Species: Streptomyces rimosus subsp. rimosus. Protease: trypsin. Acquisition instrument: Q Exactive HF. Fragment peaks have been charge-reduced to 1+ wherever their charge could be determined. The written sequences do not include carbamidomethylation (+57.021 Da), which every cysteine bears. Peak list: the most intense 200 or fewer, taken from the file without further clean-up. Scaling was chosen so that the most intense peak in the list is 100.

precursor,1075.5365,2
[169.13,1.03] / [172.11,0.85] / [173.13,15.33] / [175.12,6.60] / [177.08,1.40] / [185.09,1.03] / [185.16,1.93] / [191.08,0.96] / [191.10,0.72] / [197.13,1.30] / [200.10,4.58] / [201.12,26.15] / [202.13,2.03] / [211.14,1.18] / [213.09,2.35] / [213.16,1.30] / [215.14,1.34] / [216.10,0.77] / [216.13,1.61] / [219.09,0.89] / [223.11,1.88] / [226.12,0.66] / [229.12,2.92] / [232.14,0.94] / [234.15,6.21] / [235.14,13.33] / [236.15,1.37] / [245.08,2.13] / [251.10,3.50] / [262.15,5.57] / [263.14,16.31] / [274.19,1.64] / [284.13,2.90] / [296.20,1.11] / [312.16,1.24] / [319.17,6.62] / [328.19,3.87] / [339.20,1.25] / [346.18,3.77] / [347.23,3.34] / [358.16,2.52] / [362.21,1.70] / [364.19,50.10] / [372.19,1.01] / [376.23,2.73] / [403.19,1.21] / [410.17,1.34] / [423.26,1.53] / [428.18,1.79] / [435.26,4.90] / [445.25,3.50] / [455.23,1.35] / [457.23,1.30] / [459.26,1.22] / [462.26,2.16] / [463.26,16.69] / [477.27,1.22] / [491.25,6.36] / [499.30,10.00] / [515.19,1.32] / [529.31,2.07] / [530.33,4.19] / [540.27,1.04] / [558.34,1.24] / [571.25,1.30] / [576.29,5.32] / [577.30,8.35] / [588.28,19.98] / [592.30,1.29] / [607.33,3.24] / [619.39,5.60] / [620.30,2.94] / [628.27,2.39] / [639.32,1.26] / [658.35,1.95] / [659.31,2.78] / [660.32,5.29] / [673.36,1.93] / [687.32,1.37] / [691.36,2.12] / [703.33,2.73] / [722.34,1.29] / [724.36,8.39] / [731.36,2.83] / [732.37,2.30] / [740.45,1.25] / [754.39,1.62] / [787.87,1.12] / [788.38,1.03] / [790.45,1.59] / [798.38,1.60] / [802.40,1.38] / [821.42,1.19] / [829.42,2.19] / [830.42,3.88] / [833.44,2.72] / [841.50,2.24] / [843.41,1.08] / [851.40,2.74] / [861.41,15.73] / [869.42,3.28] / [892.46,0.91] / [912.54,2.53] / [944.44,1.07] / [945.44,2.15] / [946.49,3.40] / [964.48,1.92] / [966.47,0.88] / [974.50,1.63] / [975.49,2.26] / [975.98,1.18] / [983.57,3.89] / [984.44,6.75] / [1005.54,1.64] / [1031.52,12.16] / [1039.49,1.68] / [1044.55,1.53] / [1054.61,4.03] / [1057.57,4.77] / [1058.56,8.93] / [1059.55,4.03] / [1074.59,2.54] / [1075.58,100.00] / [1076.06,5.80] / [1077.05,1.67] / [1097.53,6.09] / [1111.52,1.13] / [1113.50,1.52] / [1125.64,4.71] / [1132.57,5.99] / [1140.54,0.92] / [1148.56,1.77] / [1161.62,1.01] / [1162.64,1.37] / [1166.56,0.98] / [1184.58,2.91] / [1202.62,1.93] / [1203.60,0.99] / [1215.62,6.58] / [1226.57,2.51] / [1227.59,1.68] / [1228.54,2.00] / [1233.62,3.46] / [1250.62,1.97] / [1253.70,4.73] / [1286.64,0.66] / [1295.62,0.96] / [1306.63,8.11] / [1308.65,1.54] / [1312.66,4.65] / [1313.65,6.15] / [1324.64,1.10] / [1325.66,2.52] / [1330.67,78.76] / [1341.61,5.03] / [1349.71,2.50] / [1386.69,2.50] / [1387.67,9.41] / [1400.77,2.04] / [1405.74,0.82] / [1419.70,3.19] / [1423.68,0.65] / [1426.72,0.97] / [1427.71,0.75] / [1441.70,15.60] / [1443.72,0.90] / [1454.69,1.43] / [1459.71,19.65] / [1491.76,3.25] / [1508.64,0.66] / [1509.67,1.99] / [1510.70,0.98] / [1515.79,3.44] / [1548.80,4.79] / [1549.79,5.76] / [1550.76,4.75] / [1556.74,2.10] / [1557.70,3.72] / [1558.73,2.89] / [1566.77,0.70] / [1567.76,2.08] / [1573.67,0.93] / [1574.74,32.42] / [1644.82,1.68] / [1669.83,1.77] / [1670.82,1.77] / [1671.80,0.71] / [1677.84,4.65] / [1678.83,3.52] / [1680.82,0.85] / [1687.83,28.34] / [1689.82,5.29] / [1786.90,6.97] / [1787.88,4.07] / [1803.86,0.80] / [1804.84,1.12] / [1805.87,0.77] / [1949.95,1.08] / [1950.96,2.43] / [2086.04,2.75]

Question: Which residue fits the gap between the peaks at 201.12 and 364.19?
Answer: The gap is 163.07, which matches tyrosine (Y), residue mass 163.06.

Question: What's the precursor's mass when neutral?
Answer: 2149.058 Da. Working: subtract the proton mass 1.00728 from the m/z, then multiply by 2.

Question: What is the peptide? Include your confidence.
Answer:
  TVYVLDEPTTGLHFDDISK	0.99

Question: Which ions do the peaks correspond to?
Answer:
- y2, 234.15
- y3, 347.23
- y4, 462.26
- y6, 724.36
- y7, 861.41
- y8, 974.50
- y9, 1031.52
- y10, 1132.57
- y11, 1233.62
- y12, 1330.67
- y13, 1459.71
- y14, 1574.74
- y14^2, 787.87
- y15, 1687.83
- y16, 1786.90
- y17, 1949.95
- b2, 201.12
- b3, 364.19
- b4, 463.26
- b6, 691.36
- b13, 1426.72
- b16, 1803.86
- y2-H2O, 216.13
- y12-H2O, 1312.66
- y12-NH3, 1313.65
- y13-H2O, 1441.70
- y14-NH3, 1557.70
- y17-H2O^2, 966.47
- b3-H2O, 346.18
- b4-H2O, 445.25
- b5-H2O, 558.34
- b6-H2O, 673.36
- b7-H2O, 802.40
- a2, 173.13
- a4, 435.26
- int. VL-CO, 185.16
- int. VL, 213.16
- int. LD, 229.12
- int. VY-CO, 235.14
- int. DE, 245.08
- int. VY, 263.14
- int. VLD, 328.19
- int. LDE, 358.16
- int. VYV, 362.21
- int. YVL, 376.23
- int. YVLD, 491.25
- int. HFDD, 515.19
- int. PTTGLH, 607.33
- b2 isotope, 202.13
- int. VY-CO isotope, 236.15
- y14^2 isotope, 788.38
- b13 isotope, 1427.71
- y17 isotope, 1950.96

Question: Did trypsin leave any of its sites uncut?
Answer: Missed cleavages: none.

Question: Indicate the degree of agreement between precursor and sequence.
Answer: The calculated m/z equals 1075.5362; accordingly, the error equals +0.2 ppm.

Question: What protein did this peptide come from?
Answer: UvrABC system protein A (uvrA4, A0ABY3Z8P0), residues 916 to 934.